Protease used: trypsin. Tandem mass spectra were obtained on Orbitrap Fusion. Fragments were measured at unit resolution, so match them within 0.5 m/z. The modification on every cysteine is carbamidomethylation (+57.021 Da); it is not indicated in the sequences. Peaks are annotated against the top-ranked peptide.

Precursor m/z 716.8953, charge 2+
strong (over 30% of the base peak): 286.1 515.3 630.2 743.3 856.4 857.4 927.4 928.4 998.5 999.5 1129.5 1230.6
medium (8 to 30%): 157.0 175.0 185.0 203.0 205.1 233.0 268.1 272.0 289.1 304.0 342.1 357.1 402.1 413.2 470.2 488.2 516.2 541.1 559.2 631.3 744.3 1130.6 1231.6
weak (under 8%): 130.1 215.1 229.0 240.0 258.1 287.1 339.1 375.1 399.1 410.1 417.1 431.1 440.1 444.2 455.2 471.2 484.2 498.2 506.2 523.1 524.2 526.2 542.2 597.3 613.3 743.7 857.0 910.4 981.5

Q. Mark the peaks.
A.
289.1 → y2
402.1 → y3
515.3 → y4
630.2 → y5
743.3 → y6
856.4 → y7
927.4 → y8
998.5 → y9
1129.5 → y10
1230.6 → y11
203.0 → b2
304.0 → b3
506.2 → b5
157.0 → y1-H2O
272.0 → y2-NH3
498.2 → y4-NH3
613.3 → y5-NH3
910.4 → y8-NH3
455.2 → y8-H2O++
981.5 → y9-NH3
185.0 → b2-H2O
286.1 → b3-H2O
417.1 → b4-H2O
488.2 → b5-H2O
559.2 → b6-H2O
175.0 → y1 or a2
516.2 → y4 isotope
631.3 → y5 isotope
928.4 → y8 isotope
999.5 → y9 isotope
1130.6 → y10 isotope
1231.6 → y11 isotope

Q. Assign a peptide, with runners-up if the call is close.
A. TTTMAALIDLINR [confident, 99%]